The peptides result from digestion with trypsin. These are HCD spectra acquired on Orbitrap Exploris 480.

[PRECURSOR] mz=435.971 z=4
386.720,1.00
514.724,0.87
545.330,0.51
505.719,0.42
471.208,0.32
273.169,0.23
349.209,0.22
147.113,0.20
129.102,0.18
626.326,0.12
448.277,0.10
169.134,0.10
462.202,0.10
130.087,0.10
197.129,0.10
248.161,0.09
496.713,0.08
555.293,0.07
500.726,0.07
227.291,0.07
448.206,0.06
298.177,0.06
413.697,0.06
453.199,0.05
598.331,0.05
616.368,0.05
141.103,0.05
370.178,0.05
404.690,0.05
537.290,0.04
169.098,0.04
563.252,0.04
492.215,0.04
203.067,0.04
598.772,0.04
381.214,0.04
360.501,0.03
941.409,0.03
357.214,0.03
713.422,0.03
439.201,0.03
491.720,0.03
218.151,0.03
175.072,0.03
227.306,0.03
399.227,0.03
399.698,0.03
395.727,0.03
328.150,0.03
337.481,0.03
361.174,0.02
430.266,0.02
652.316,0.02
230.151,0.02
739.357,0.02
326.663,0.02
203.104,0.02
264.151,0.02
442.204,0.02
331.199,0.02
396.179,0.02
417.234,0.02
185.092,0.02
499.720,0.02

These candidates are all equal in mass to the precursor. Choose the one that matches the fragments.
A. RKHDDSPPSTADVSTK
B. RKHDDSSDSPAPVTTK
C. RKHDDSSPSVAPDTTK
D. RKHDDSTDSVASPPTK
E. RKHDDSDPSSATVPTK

Option B. b and y ions with a match: 7 for A, 20 for B, 9 for C, 7 for D and 12 for E.

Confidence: 90%
Ions assigned: 129.102: y1-18, 130.087: y1-17, 141.103: PA-28 internal, 147.113: y1, 169.098: PA internal, 169.134: PV-28 internal, 175.072: SS internal, 185.092: SP internal, 197.129: PV internal, 203.067: DS internal, 203.104: TT internal, 230.151: y2-18, 248.161: y2, 273.169: y5^2+, 298.177: PVT internal, 326.663: b5^2+, 331.199: y3-18, 349.209: y3, 357.214: y7^2+, 361.174: b6-18^2+, 370.178: b6^2+, 399.227: PVTT internal, 404.690: b7-18^2+, 413.697: b7^2+, 430.266: y4-18, 448.277: y4, 462.202: b8-18^2+, 471.208: b8^2+, 505.719: b9-18^2+, 514.724: b9^2+, 537.290: b4, 545.330: y5, 563.252: b10^2+, 598.772: b11^2+, 616.368: y6, 652.316: b5, 713.422: y7, 739.357: b6, 941.409: b8